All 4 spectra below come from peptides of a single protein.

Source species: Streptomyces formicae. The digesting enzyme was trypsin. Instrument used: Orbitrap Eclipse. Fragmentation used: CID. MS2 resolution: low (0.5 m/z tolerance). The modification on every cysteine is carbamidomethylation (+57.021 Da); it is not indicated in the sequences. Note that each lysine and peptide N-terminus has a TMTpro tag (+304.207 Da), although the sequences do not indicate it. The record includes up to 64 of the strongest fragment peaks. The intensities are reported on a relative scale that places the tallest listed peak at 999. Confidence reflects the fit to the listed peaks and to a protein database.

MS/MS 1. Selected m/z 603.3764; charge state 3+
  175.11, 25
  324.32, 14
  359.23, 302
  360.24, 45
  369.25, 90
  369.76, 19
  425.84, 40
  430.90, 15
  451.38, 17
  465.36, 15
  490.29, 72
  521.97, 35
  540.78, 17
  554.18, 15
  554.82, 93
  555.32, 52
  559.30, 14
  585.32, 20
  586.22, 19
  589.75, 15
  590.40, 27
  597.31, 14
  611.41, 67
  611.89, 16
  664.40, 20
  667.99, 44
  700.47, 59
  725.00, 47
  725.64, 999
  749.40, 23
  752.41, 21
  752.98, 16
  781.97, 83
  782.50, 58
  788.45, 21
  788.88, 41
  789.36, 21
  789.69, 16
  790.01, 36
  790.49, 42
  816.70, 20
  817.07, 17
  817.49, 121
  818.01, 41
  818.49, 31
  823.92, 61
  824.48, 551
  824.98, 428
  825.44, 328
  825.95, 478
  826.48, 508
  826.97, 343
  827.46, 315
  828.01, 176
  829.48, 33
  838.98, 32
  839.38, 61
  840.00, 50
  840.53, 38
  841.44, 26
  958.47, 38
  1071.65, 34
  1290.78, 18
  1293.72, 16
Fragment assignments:
m/z 175.11: y1 +R
m/z 359.23: y3 +LA
m/z 700.47: y6 +LLD
m/z 829.48: y7 +E
m/z 958.47: y8 +E
m/z 1071.65: y9 +I
m/z 369.25: b1^2+ +K
m/z 425.84: b2^2+ +I
m/z 490.29: b3^2+ +E
m/z 554.82: b4^2+ +E
m/z 611.41: b5^2+ +L
m/z 667.99: b6^2+ +L
m/z 725.64: b7^2+ +D
m/z 781.97: b8^2+ +L
m/z 817.49: b9^2+ +A
m/z 360.24: y3 isotope
Hits:
  KIEELLDLAR (0.99)

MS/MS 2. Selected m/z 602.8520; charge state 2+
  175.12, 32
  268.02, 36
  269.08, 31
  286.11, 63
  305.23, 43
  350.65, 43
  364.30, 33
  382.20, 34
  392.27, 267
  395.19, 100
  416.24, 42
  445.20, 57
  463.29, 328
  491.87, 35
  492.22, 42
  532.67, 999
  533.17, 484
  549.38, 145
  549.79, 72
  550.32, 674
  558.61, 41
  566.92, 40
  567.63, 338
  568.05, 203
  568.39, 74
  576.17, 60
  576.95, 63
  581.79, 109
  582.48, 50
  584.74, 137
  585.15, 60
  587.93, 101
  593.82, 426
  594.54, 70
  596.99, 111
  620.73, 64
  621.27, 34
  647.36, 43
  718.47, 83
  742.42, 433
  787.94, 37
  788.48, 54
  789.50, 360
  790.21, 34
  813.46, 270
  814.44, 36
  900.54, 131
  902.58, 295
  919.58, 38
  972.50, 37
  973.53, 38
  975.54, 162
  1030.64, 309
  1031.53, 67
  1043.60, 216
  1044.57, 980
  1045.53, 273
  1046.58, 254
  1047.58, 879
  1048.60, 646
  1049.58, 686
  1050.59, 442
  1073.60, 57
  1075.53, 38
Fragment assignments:
m/z 175.12: y1 +R
m/z 416.24: y3 +LQ
m/z 742.42: y7
m/z 813.46: y8 +A
m/z 392.27: b1 +S
m/z 463.29: b2 +A
m/z 647.36: b4 +PS
m/z 718.47: b5 +A
m/z 789.50: b6 +A
m/z 902.58: b7 +L
m/z 1030.64: b8 +Q
m/z 286.11: y2-NH3
m/z 445.20: b2-H2O
m/z 364.30: a1
m/z 593.82: prec-H2O^2+
m/z 814.44: y8 isotope
m/z 1031.53: b8 isotope
Hits:
  SAPSAALQR (0.99)

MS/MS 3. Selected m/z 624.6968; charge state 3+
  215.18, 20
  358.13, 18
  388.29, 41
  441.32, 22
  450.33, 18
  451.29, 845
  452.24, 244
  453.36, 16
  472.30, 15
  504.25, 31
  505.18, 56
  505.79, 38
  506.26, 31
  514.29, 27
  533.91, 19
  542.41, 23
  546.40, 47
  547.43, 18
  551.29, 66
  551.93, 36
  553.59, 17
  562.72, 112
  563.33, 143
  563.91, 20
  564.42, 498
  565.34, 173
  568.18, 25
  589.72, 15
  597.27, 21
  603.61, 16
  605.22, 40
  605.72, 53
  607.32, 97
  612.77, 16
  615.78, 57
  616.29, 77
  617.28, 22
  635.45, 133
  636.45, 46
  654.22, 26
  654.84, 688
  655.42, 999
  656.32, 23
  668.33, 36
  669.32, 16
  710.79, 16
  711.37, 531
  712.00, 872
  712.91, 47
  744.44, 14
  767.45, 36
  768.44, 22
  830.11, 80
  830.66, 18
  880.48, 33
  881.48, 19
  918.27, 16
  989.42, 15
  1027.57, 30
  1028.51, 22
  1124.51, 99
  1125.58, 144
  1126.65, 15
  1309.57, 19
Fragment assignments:
m/z 451.29: y1 +K
m/z 564.42: y2 +I
m/z 635.45: y3 +A
m/z 767.45: b3 +FWE
m/z 880.48: b4 +L
m/z 505.18: b5^2+ +E
m/z 1124.51: b6 +D
m/z 562.72: b6^2+
m/z 654.84: b8^2+ +LA
m/z 546.40: y2-H2O
m/z 711.37: b9^2+ or y9^2+
m/z 547.43: y2-H2O isotope
m/z 565.34: y2 isotope
m/z 636.45: y3 isotope
m/z 768.44: b3 isotope
m/z 881.48: b4 isotope
Hits:
  FWELEDLAIK (0.99)

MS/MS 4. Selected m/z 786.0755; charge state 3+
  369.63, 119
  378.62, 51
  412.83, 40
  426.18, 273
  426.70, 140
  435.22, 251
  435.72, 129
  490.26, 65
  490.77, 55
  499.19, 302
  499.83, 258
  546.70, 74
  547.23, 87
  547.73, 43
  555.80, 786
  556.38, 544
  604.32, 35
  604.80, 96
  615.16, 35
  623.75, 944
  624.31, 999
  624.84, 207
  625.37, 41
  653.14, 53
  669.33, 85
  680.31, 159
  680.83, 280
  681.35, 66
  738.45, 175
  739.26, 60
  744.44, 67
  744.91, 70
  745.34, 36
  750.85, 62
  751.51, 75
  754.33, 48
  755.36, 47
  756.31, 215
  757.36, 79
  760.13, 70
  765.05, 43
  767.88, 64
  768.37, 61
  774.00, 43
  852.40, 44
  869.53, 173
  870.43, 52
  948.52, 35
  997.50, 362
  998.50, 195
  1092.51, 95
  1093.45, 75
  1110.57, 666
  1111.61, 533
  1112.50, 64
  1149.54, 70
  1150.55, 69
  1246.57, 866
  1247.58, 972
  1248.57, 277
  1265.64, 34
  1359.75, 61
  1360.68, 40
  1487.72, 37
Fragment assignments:
m/z 653.14: y5
m/z 754.33: y6 +T
m/z 1092.51: y9 +PLQ
m/z 547.23: y9^2+
m/z 1149.54: y10 +G
m/z 1246.57: y11 +P
m/z 623.75: y11^2+
m/z 1359.75: y12 +L
m/z 680.83: y12^2+
m/z 1487.72: y13 +Q
m/z 744.44: y13^2+
m/z 669.33: b3 +SYN
m/z 756.31: b4 +S
m/z 869.53: b5 +L
m/z 435.22: b5^2+
m/z 997.50: b6 +Q
m/z 499.19: b6^2+
m/z 1110.57: b7 +L
m/z 555.80: b7^2+
m/z 757.36: b4 isotope
m/z 870.43: b5 isotope
m/z 998.50: b6 isotope
m/z 1093.45: y9 isotope
m/z 1111.61: b7 isotope
m/z 1360.68: y12 isotope
Hits:
  SYNSLQLPGPLQTEEYGR (0.99)

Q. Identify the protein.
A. DNA-binding protein in cluster with Type I restriction-modification system (KY5_2653c, A0A291Q7G7).

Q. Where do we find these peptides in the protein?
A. SAPSAALQR (2-10), KIEELLDLAR (71-80), SYNSLQLPGPLQTEEYGR (113-130), FWELEDLAIK (258-267).

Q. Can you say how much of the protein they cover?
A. 16% of the sequence (47 out of 298 residues).